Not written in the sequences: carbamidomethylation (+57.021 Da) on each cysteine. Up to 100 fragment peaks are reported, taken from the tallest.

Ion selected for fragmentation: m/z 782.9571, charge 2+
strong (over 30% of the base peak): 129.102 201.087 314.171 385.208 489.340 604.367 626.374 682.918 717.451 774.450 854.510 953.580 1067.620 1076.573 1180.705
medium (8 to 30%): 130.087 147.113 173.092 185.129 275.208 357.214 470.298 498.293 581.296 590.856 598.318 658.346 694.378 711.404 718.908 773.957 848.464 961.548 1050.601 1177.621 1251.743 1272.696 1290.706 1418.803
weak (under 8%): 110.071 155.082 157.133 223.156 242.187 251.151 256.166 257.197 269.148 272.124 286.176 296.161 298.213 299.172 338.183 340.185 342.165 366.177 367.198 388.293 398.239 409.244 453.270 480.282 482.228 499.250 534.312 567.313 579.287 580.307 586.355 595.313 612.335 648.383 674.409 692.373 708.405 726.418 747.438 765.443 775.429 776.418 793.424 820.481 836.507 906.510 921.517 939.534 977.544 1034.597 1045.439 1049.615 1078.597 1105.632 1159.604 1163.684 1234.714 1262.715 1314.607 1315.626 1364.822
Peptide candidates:
1) AEIAINVHLDTLKK, 0.99
Calculated monoisotopic mass: 1563.8984 Da | Precursor error: +0.8 ppm | Share of listed intensity explained: 87% | Bonds covered: 13 of 13 | Measured neutral mass: 1563.900 Da
Peak labels:
385.208	b4
1067.620	y9
854.510	y7
314.171	b3
489.340	y4
201.087	b2
129.102	y1-H2O
682.918	y12++
774.450	parent-NH3++
1180.705	y10
717.451	y6
1076.573	b10
953.580	y8
626.374	y11++
604.367	y5
773.957	parent-H2O++
1251.743	y11
275.208	y2
1290.706	b12
147.113	y1
498.293	b5
711.404	b7
1272.696	b12-H2O
848.464	b8
173.092	a2
961.548	b9
470.298	a5
590.856	y10++
357.214	a4
1418.803	b13
130.087	y1-NH3
1050.601	y9-NH3
185.129	int(IA)
1177.621	b11
694.378	b7-NH3
286.176	a3
580.307	b11-H2O++
612.335	b6
534.312	y9++
251.151	int(HL)
388.293	y3
257.197	y2-H2O
1049.615	y9-H2O
836.507	y7-H2O
296.161	b3-H2O
595.313	b6-NH3
1364.822	y12
223.156	int(HL-CO)
299.172	int(AIN)
674.409	y12-NH3++
398.239	int(AINV)
157.133	int(IA-CO)
1234.714	y11-NH3
367.198	b4-H2O
1159.604	b11-H2O
242.187	int(LK)
110.071	H immonium
298.213	int(IAI)
1163.684	y10-NH3
1262.715	a12
586.355	y5-H2O
747.438	y13++
480.282	b5-H2O
366.177	int(HLD)

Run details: Sample species: Homo sapiens. The digesting enzyme was trypsin. Fragmentation method: HCD.